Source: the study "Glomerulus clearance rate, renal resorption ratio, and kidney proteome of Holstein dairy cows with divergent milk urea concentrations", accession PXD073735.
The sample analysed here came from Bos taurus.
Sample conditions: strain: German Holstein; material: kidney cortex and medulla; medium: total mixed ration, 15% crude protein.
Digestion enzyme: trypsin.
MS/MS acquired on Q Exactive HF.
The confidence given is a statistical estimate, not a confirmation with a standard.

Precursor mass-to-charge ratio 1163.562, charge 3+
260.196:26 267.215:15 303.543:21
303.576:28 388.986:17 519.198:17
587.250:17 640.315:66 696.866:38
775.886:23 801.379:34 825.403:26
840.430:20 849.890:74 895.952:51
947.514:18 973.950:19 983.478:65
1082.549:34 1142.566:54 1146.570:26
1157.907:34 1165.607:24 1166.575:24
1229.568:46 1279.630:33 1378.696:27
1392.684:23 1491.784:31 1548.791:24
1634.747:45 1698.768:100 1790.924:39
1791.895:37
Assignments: 260.196 [y2 +LK], 825.403 [y6], 983.478 [y8 +SA], 1082.549 [y9 +V], 1229.568 [y10 +M(ox)], 1698.768 [y14], 849.890 [y14(2+)], 801.379 [b7], 1142.566 [b10 +IID], 1279.630 [b11 +H], 640.315 [b11(2+)], 696.866 [b12(2+) +I], 1491.784 [b13 +V], 1548.791 [b14 +G], 1790.924 [b16 +NQ], 895.952 [b16(2+)], 1157.907 [p-NH3(3+)]
Candidate sequences:
1. LPSC(pam)SLEIIDHIVGNQPDQEM(ox)VSASEWYLK, probability 0.90
Formula: C153H238N38O51S2; Intensity explained: 66%; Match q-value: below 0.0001; Organism: Bos taurus; Precursor neutral mass: 3487.664 Da; Order not fixed by the main ion series: L1-E7, I8-D10, N15-Q16, P17-E20, S23-A24, S25-Y28, L29-K30